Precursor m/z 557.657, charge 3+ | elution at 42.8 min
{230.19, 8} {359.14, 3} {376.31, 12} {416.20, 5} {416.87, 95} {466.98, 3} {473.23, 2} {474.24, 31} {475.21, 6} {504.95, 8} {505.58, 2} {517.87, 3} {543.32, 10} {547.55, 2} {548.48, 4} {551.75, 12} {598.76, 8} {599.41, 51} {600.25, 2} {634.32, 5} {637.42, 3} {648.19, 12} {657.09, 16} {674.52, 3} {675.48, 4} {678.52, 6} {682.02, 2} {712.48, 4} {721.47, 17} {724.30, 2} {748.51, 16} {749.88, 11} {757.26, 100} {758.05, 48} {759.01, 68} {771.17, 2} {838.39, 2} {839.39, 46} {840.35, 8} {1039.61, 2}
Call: [+229.1629]-EDYSDK[+229.1629]VK[+229.1629]
How sure: 99%
Competing matches: none
Mods: a TMT 6/10/11-plex tag on the N-terminus, a TMT 6/10/11-plex tag on K6 and a TMT 6/10/11-plex tag on K8 | Elemental formula: C66[13C]12H126N13[15N]3O23 | Calculated monoisotopic mass: 1669.9495 Da | Matched intensity: 47% | Neutral mass: 1669.949 Da | Residues whose order the peaks leave open: none
Ions assigned:
359.14: b(1)
376.31: y(1)
416.87: y(3)++
474.24: b(2) or y(4)++
517.87: y(5)++
551.75: p-H2O+++
598.76: b(6)++
599.41: y(6)++
637.42: b(3)
648.19: b(7)++ or y(7)-H2O++
657.09: y(7)++
724.30: b(4)
839.39: b(5)
840.35: b(5) isotope

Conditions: Organism: Homo sapiens. Sample details: fraction: 18. The proteins had been digested by trypsin. For these measurements the instrument was Orbitrap Fusion Lumos and fragmentation was done by CID. Fragments were measured at unit resolution, so match them within 0.5 m/z.